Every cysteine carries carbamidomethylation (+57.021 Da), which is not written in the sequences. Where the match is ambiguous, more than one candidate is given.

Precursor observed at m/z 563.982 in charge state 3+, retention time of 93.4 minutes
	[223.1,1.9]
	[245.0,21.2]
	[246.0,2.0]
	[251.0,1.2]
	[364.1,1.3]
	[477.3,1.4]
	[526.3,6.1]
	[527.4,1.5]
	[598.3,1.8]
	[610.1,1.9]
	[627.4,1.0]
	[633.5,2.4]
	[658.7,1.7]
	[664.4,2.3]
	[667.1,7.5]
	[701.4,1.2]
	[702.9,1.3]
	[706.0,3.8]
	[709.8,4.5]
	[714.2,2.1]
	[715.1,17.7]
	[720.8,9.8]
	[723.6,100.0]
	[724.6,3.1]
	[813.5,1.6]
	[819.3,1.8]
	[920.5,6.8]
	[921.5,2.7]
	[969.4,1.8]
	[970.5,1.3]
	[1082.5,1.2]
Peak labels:
- b12 2+, 723.6
- y2, 245.0
- y12 2+, 720.8
- b11 2+, 667.1
- b7, 920.5
- b7 isotope, 921.5
- b5, 633.5
- y11 2+, 664.4
Candidate: SYLLRWTKGLNIPE (99%)
PTMs: none
Share of listed intensity explained: 71%
From protein: Hexokinase-2 (hxk2, P50521)
Residues: 155-168
Observed mass: 1688.924 Da
Residues the ladder does not order: S1-Y2, L4-R5, W6-T7, K8-N11, P13-E14

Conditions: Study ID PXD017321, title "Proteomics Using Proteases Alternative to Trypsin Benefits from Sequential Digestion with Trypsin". The analysed material came from Schizosaccharomyces pombe OY26. Recorded for this sample: strain: oy26; material: whole cell lysate; extract: in-gel digest with GluC. The enzyme used for digestion was Glu-C. Acquired on LTQ Orbitrap Elite with CID. Fragment tolerance: 0.5 m/z.